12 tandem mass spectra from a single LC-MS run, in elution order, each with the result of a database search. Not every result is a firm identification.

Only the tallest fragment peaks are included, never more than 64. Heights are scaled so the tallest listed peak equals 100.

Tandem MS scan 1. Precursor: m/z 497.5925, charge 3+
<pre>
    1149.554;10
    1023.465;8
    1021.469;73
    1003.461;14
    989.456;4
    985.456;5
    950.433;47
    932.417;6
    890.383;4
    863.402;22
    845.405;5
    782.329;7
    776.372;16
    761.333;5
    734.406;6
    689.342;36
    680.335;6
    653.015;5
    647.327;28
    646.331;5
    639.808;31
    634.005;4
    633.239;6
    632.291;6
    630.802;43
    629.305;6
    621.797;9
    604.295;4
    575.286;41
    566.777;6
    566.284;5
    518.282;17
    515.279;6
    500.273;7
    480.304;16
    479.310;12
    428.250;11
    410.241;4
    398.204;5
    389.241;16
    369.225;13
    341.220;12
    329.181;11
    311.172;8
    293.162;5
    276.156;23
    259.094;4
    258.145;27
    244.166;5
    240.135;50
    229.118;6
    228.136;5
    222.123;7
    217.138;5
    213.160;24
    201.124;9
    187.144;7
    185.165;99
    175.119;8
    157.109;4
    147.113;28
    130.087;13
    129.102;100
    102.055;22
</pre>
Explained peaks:
m/z 129.102: y(1)-H2O
m/z 185.165: a(2)
m/z 1021.469: y(9)
m/z 950.433: y(8)
m/z 630.802: y(11)-H2O²⁺
m/z 575.286: y(10)²⁺
m/z 689.342: y(12)²⁺
m/z 639.808: y(11)²⁺
m/z 147.113: y(1)
m/z 647.327: y(5)
m/z 258.145: y(2)-H2O
m/z 213.160: b(2)
m/z 276.156: y(2)
m/z 863.402: y(7)
m/z 102.055: imm E
m/z 518.282: y(4)
m/z 389.241: y(3)
m/z 776.372: y(6)
m/z 1003.461: y(9)-H2O
m/z 130.087: y(1)-NH3
m/z 428.250: int(VEKA)
m/z 329.181: int(EKA)
m/z 201.124: int(VE-CO)
m/z 311.172: int(EKA-H2O)
m/z 500.273: y(4)-H2O
m/z 566.777: y(10)-NH3²⁺
m/z 680.335: y(12)-H2O²⁺
m/z 229.118: int(VE)
m/z 932.417: y(8)-H2O
m/z 566.284: y(10)-H2O²⁺
m/z 259.094: int(EE)
Top candidate: LVEKASSEEEIEK
Estimated confidence: 99%

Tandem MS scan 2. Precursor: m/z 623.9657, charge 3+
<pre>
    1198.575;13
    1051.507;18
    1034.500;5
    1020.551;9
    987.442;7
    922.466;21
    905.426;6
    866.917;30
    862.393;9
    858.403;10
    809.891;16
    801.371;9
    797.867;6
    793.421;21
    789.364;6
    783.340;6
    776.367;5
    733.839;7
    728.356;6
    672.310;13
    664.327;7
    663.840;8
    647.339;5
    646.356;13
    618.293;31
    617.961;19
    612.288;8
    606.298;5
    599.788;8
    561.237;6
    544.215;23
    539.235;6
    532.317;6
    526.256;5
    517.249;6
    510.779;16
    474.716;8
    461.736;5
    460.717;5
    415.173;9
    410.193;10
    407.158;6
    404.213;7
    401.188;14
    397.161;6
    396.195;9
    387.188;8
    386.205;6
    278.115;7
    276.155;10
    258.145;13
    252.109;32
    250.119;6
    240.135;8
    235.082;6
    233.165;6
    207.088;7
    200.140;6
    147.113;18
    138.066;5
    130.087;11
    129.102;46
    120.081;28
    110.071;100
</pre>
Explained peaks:
m/z 110.071: imm H
m/z 129.102: y(1)-H2O
m/z 252.109: b(2)
m/z 618.293: p-NH3³⁺
m/z 866.917: y(13)²⁺
m/z 120.081: imm F
m/z 544.215: b(4)
m/z 793.421: y(6)
m/z 922.466: y(7)
m/z 617.961: p-H2O³⁺
m/z 1051.507: y(8)
m/z 147.113: y(1)
m/z 809.891: y(12)²⁺
m/z 401.188: b(6)-H2O²⁺
m/z 1198.575: y(9)
m/z 646.356: y(5)
m/z 672.310: b(5)
m/z 258.145: y(2)-H2O
m/z 130.087: y(1)-NH3
m/z 858.403: y(13)-NH3²⁺
m/z 410.193: b(6)²⁺
m/z 276.155: y(2)
m/z 415.173: b(3)
m/z 862.393: b(13)²⁺
m/z 801.371: b(6)-H2O
m/z 474.716: b(7)²⁺
m/z 663.840: y(10)²⁺
m/z 599.788: y(9)²⁺
m/z 387.188: y(3)-NH3
m/z 404.213: y(3)
m/z 733.839: b(11)²⁺
m/z 278.115: int(NY)
m/z 397.161: b(3)-H2O
m/z 539.235: b(8)²⁺
m/z 728.356: y(11)²⁺
m/z 386.205: y(3)-H2O
m/z 235.082: b(2)-NH3
m/z 797.867: b(12)²⁺
m/z 517.249: y(8)-H2O²⁺
m/z 407.158: int(NYE)
m/z 250.119: int(NY-CO)
m/z 461.736: y(7)²⁺
m/z 526.256: y(8)²⁺
Top candidate: HNYEKFEEFNKQEK
Estimated confidence: 99%

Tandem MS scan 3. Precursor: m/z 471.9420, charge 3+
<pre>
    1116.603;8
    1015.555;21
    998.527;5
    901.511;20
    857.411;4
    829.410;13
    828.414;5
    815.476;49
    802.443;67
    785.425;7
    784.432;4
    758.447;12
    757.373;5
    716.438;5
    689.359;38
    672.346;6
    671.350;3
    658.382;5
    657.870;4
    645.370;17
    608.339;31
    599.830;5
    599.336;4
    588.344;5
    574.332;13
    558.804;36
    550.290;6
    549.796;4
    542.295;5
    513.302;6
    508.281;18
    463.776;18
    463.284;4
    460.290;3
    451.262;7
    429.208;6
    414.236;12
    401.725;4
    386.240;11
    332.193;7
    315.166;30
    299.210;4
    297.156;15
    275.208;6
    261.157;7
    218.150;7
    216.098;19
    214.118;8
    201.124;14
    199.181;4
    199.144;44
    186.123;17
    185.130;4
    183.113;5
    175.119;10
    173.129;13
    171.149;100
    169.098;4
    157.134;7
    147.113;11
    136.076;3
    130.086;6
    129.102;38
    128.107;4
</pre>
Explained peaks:
m/z 171.149: a(2)
m/z 802.443: y(7)
m/z 199.144: b(2)
m/z 129.102: y(1)-H2O
m/z 689.359: y(6)
m/z 558.804: y(10)²⁺
m/z 608.339: y(11)²⁺
m/z 315.166: y(3)-NH3
m/z 1015.555: y(9)
m/z 901.511: y(8)
m/z 216.098: int(TN)
m/z 508.281: y(9)²⁺
m/z 186.123: int(NV-CO)
m/z 201.124: int(VT)
m/z 173.129: int(VT-CO)
m/z 574.332: y(5)
m/z 414.236: int(VVTN)
m/z 147.113: y(1)
m/z 1116.603: y(10)
m/z 214.118: int(NV)
m/z 261.157: y(2)
m/z 332.193: y(3)
m/z 451.262: y(8)²⁺
m/z 550.290: y(10)-NH3²⁺
m/z 130.086: y(1)-NH3
m/z 513.302: b(5)
m/z 429.208: int(DNKA)
m/z 998.527: y(9)-NH3
m/z 183.113: int(VT-H2O)
m/z 599.830: y(11)-NH3²⁺
m/z 784.432: y(7)-H2O
m/z 657.870: y(12)²⁺
m/z 549.796: y(10)-H2O²⁺
m/z 401.725: y(7)²⁺
m/z 599.336: y(11)-H2O²⁺
m/z 671.350: y(6)-H2O
m/z 460.290: y(4)
Top candidate: VVVTNVIDNKANK
Estimated confidence: 99%

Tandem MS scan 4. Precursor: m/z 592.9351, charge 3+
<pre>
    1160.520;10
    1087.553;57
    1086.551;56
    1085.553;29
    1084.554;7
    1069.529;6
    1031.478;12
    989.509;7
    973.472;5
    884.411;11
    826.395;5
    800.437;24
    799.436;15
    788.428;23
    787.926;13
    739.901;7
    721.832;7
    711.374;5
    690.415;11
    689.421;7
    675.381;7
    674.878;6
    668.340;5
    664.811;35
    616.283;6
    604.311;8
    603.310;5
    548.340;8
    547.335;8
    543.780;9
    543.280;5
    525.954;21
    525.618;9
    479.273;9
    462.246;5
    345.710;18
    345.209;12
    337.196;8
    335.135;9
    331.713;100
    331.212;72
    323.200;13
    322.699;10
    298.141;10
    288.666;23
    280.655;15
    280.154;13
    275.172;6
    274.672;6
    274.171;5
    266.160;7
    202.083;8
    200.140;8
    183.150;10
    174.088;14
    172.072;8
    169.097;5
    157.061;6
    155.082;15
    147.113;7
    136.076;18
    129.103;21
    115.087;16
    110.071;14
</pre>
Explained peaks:
m/z 664.811: y(11)²⁺
m/z 136.076: imm Y
m/z 1031.478: y(8)
m/z 884.411: y(7)
m/z 1160.520: y(9)
m/z 335.135: b(3)
m/z 172.072: b(2)
m/z 721.832: y(12)²⁺
m/z 616.283: y(10)²⁺
m/z 668.340: y(5)
Top candidate: NGYNPAEFSEYDKSR
Estimated confidence: 90%

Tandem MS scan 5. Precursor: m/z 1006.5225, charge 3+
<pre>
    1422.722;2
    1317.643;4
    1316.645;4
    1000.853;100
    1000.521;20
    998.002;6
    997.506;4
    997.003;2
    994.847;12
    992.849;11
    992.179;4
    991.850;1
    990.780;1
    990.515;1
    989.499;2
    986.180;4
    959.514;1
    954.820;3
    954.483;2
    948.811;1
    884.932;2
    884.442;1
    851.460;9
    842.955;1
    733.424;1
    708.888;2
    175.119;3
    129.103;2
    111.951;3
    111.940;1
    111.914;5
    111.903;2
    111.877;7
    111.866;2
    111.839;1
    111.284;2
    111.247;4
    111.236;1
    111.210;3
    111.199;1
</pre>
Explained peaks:
m/z 1000.853: p-NH3³⁺
m/z 1000.521: p-H2O³⁺
m/z 851.460: y(15)²⁺
m/z 998.002: y(18)-NH3²⁺ iso1
m/z 997.506: y(18)-NH3²⁺
m/z 1317.643: b(11) iso1
m/z 1316.645: b(11)
m/z 175.119: y(1)
m/z 997.003: y(18)-H2O²⁺
m/z 708.888: y(13)²⁺
m/z 959.514: y(9)
m/z 842.955: y(15)-NH3²⁺
m/z 990.515: b(8)-NH3
m/z 733.424: y(7)
Top candidate: TQLFVFRDHGDREMGLRPELTSSVAR
Estimated confidence: 60%

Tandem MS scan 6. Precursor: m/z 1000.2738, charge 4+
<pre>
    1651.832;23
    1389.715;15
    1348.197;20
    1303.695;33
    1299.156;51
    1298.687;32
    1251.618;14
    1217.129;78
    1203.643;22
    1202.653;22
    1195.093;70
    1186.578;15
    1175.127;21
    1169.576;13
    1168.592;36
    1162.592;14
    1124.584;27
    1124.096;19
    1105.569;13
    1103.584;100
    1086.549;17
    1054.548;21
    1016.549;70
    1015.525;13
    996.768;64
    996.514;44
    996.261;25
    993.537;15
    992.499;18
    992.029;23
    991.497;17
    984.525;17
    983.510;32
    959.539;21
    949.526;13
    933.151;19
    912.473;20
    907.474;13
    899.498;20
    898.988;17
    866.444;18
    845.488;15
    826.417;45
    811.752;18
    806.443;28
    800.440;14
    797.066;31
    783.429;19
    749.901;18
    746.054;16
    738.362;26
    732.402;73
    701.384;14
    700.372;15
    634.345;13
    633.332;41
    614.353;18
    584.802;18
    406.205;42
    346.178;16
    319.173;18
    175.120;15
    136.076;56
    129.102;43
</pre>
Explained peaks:
m/z 1103.584: y(11)
m/z 1217.129: b(22)²⁺
m/z 732.402: y(7)
m/z 1016.549: y(10)
m/z 136.076: imm Y
m/z 406.205: y(4)
m/z 633.332: y(6)
m/z 1303.695: y(13)
m/z 1202.653: y(12)
m/z 959.539: y(9)
m/z 1348.197: b(24)²⁺
m/z 783.429: y(15)²⁺
m/z 1124.096: b(20)²⁺
m/z 811.752: b(22)³⁺
m/z 319.173: y(3)
m/z 1086.549: y(11)-NH3
m/z 984.525: b(18)-NH3²⁺
m/z 1389.715: b(25)-H2O²⁺
m/z 845.488: y(8)
m/z 175.120: y(1)
m/z 701.384: b(6)
m/z 949.526: b(17)²⁺
Top candidate: SVKEEKPVEKLSISELTSFDGEYVTVSGNIVNISGSR
Estimated confidence: 90%

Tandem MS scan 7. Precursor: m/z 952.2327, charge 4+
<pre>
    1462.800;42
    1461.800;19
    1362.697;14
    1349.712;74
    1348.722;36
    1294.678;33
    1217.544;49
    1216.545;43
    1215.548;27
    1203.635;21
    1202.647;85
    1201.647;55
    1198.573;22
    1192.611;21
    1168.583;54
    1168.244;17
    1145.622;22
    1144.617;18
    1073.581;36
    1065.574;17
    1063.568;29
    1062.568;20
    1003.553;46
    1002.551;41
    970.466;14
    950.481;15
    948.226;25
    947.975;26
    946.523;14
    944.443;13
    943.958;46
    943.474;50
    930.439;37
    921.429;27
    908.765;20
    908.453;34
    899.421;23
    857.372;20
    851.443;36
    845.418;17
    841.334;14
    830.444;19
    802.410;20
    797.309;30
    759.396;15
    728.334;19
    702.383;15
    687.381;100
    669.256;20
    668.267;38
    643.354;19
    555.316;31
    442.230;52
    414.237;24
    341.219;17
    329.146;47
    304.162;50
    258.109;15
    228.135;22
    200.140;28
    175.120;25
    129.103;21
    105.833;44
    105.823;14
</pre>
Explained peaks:
m/z 1168.583: b(32)³⁺ iso1
m/z 304.162: y(2)
m/z 908.453: b(25)³⁺
m/z 947.975: p-NH3⁴⁺
m/z 948.226: p-NH3⁴⁺ iso1
m/z 175.120: y(1)
m/z 1198.573: y(10)
m/z 857.372: y(7)
m/z 728.334: y(6)
m/z 1168.244: b(32)³⁺
m/z 970.466: y(8)
Top candidate: SLDIGRFGIIADGKDKEYSNSEIVDILEHATDER
Estimated confidence: 30%
Not ruled out: SLDIGRFGLIADGKDKEYSNSEIVDILEHATDER 30%
Likely also present: AADAILFGAAGETAADVIVK (2+, m/z 952.02): b(3) 258.109, b(4) 329.146, b(5) 442.230, b(6) 555.316, b(7) 702.383, b(9) 830.444, y(10) 1002.551, y(11) 1073.581, y(12) 1144.617, y(13) 1201.647, y(14) 1348.722, y(15) 1461.800

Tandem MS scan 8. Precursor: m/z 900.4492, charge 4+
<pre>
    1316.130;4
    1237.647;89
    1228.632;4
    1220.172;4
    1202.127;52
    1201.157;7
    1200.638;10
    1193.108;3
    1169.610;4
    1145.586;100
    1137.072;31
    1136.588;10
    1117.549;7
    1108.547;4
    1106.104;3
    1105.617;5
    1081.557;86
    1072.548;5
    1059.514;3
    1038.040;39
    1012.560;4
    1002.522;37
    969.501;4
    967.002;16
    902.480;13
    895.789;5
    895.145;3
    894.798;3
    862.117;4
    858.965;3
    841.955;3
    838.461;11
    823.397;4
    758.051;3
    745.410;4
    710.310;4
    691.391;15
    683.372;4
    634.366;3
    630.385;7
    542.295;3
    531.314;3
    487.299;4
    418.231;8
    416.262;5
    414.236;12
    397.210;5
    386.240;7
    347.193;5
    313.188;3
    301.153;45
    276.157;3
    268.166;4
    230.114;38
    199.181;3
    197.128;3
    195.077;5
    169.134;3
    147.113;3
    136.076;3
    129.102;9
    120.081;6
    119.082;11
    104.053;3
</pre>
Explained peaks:
m/z 691.391: y(7)
m/z 838.461: y(8)
m/z 1117.549: b(20)²⁺
m/z 120.081: imm F
m/z 416.262: y(4)
m/z 1108.547: b(20)-H2O²⁺
m/z 487.299: y(5)
m/z 969.501: y(9)
m/z 1106.104: y(21)²⁺
m/z 634.366: y(6)
m/z 104.053: imm M
Top candidate: RGQILDM[Oxidation]EQEGDMSIIKSSVPVAEMFGFAGAIR
Estimated confidence: 75%
Not ruled out: RGQILDMEQEGDM[Oxidation]SIIKSSVPVAEMFGFAGAIR 15%

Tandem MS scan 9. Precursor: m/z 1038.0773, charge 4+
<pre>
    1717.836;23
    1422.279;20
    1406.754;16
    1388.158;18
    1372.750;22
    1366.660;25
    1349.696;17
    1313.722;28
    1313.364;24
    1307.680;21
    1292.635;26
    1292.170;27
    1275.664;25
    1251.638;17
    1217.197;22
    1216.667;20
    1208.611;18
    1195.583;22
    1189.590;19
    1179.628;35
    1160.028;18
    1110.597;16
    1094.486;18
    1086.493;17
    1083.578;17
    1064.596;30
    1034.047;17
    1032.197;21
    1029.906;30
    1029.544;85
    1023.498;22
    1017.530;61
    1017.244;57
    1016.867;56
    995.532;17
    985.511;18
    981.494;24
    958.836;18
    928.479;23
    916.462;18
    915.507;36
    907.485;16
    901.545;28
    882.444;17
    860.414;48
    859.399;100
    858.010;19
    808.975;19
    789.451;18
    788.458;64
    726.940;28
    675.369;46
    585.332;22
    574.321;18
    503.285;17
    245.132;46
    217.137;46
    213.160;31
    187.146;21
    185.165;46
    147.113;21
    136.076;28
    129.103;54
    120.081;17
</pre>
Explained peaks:
m/z 788.458: y(7)
m/z 129.103: y(1)-H2O
m/z 675.369: y(6)
m/z 185.165: a(2)
m/z 915.507: b(17)²⁺
m/z 1179.628: y(10)
m/z 213.160: b(2)
m/z 1064.596: y(9)
m/z 901.545: y(8)
m/z 726.940: b(14)²⁺
m/z 136.076: imm Y
m/z 1307.680: y(11)
m/z 147.113: y(1)
m/z 1216.667: b(22)²⁺
m/z 858.010: b(16)²⁺
m/z 574.321: y(5)
m/z 916.462: y(16)-NH3²⁺
m/z 503.285: y(4)
m/z 1083.578: b(29)³⁺
m/z 1406.754: y(12)
Top candidate: VIIGAIHEAHKGILYVDEIKTMPVDVQDYILTALQDK
Estimated confidence: 45%
Not ruled out: VILGAIHEAHKGILYVDEIKTMPVDVQDYILTALQDK 45%

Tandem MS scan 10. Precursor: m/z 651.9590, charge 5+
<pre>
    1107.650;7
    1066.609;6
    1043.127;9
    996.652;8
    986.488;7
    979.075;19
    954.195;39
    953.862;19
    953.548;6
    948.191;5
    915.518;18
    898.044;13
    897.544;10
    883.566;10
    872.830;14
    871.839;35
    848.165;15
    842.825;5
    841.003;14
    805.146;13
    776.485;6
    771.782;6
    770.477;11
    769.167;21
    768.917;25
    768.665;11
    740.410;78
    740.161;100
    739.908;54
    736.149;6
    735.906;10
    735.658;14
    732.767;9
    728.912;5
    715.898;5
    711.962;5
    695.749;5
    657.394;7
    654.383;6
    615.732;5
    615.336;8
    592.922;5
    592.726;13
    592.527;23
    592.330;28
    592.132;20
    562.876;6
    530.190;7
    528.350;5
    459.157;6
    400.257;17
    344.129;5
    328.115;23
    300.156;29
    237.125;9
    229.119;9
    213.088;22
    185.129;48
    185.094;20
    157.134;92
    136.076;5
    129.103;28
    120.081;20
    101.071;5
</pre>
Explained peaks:
m/z 157.134: a(2)
m/z 185.129: b(2)
m/z 954.195: y(25)³⁺ iso1
m/z 871.839: y(23)³⁺
m/z 300.156: b(3)
m/z 592.330: y(26)⁵⁺ iso1
m/z 129.103: y(1)-H2O
m/z 328.115: int(DPD)
m/z 592.527: y(26)⁵⁺ iso2
m/z 592.132: y(26)⁵⁺
m/z 979.075: y(17)²⁺
m/z 953.862: y(25)³⁺
m/z 915.518: y(24)³⁺
m/z 400.257: y(4)
m/z 848.165: y(22)³⁺
m/z 841.003: y(15)²⁺
m/z 592.726: y(26)⁵⁺ iso3
m/z 898.044: y(16)²⁺ iso1
m/z 805.146: y(21)³⁺
m/z 770.477: y(7)
m/z 897.544: y(16)²⁺
m/z 883.566: y(8)
m/z 1043.127: y(18)²⁺
m/z 996.652: y(9)
m/z 657.394: y(6)
m/z 776.485: y(14)²⁺
m/z 459.157: int(DPDM)
m/z 562.876: y(10)²⁺
m/z 711.962: y(13)²⁺
m/z 528.350: y(5)
m/z 695.749: y(18)³⁺
m/z 344.129: int(PDM)
m/z 136.076: imm Y
m/z 101.071: imm Q
Top candidate: ALDPDMAETVQKYLEEQGIKIILEKPVGK
Estimated confidence: 99%

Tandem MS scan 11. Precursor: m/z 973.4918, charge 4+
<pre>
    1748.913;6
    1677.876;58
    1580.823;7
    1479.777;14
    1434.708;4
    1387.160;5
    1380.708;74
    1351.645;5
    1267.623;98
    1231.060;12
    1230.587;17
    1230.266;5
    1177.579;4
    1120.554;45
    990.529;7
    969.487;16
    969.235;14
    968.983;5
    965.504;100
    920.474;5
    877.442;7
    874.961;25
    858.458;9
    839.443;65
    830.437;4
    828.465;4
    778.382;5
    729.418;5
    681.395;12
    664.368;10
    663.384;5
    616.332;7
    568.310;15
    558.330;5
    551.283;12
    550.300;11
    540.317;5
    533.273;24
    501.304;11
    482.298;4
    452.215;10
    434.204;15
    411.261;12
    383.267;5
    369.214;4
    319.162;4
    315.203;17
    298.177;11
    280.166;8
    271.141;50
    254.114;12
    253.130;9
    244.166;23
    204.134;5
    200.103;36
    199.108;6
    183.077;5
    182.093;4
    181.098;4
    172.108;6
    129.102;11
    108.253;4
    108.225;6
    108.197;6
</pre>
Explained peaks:
m/z 1230.587: b(23)²⁺
m/z 969.487: p-NH3⁴⁺ iso1
m/z 969.235: p-NH3⁴⁺
m/z 129.102: y(1)-H2O
m/z 877.442: y(8)
m/z 990.529: y(9)
m/z 968.983: p-H2O⁴⁺
m/z 920.474: b(17)²⁺
m/z 204.134: y(2)
m/z 778.382: y(7)
m/z 1387.160: b(26)²⁺
m/z 1351.645: b(25)²⁺
m/z 319.162: y(3)
Top candidate: GSSGSTRPLRTEVPEWVSMSAEDIEAKIVEMAKDGK
Estimated confidence: 90%

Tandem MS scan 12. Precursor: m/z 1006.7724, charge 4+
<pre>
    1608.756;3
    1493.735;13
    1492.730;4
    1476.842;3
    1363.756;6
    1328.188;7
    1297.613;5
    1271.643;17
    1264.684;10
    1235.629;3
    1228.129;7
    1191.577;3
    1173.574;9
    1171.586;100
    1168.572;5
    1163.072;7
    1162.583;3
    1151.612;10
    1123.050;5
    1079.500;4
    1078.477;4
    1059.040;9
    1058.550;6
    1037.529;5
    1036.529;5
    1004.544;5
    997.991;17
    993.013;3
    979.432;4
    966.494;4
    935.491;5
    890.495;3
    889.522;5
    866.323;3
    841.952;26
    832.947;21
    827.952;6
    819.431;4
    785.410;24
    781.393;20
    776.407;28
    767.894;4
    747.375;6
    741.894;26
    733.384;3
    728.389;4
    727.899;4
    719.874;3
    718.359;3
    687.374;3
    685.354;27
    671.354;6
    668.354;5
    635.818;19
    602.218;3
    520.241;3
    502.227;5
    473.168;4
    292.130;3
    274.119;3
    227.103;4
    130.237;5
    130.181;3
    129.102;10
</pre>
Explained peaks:
m/z 1171.586: y(20)²⁺
m/z 776.407: b(14)-H2O²⁺
m/z 685.354: b(12)²⁺
m/z 841.952: b(15)²⁺
m/z 741.894: b(13)²⁺
m/z 785.410: b(14)²⁺
m/z 832.947: b(15)-H2O²⁺
m/z 781.393: y(20)³⁺
m/z 635.818: b(11)²⁺
m/z 1271.643: y(22)²⁺
m/z 1264.684: y(11)
m/z 129.102: y(1)-H2O
m/z 1151.612: y(10)
m/z 1228.129: y(21)²⁺
m/z 1163.072: y(20)-NH3²⁺
m/z 1328.188: y(23)²⁺
m/z 1363.756: y(12)
m/z 1058.550: y(18)²⁺
m/z 935.491: y(16)²⁺
m/z 889.522: y(8)
m/z 668.354: b(5)-H2O
m/z 1123.050: y(19)²⁺
m/z 1004.544: y(9)
m/z 473.168: int(PEMD)
m/z 227.103: int(PE)
m/z 733.384: b(13)-NH3²⁺
m/z 1476.842: y(13)
m/z 1162.583: y(20)-H2O²⁺
m/z 993.013: y(17)²⁺
m/z 602.218: int(PEMDE)
Top candidate: KEYKHPAGLMDVLSIPEMDETYLVLFDESGRISLK
Estimated confidence: 90%

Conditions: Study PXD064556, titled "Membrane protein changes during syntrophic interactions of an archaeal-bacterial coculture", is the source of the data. Species listed for the study: Nitratidesulfovibrio vulgaris str. Hildenborough and Methanococcus maripaludis S2. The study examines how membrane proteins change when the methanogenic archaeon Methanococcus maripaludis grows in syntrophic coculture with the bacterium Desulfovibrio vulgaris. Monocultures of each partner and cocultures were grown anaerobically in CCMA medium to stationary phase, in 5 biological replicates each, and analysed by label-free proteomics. Stationary-phase cells pelleted, washed, sonicated in Tris; 100 µg protein reduced, alkylated and trypsin-digested by protein aggregation capture; peptides analysed by EASY nanoLC1000 with Orbitrap Exploris 480 MS/MS, label-free. The proteins were cleaved with trypsin. Acquired on Orbitrap Exploris 480 with HCD.